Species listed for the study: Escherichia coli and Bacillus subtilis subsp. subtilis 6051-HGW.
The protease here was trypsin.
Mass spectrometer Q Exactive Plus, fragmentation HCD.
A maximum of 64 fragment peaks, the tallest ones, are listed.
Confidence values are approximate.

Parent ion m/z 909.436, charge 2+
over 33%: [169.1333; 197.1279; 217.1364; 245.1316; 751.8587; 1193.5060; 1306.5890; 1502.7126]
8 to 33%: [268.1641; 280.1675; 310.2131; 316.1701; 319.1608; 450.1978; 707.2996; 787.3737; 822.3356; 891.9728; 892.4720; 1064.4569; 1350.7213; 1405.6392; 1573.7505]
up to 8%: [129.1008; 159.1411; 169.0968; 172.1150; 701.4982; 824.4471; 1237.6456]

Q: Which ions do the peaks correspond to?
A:
129.1008 y1-H2O
169.0968 AP internal
169.1333 PV-CO internal
197.1279 PV internal
217.1364 a2
245.1316 b2
268.1641 APV internal
310.2131 PVL internal
316.1701 b3
319.1608 y3
450.1978 y4
707.2996 y6
751.8587 y13^2
787.3737 y14^2
822.3356 y7
1064.4569 y9
1193.5060 y10
1306.5890 y11
1405.6392 y12
1502.7126 y13
1573.7505 y14

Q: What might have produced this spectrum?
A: MIAPVLEELDQEMGDK
Est. probability: 0.99

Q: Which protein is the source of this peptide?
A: Thioredoxin (trxA, P14949, Bacillus subtilis), residues 34 to 49.

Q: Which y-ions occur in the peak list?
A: y3, y4, y6, y7, y9, y10, y11, y12, y13 and y14.

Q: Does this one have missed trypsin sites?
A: There are none.

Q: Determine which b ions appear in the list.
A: b2 and b3.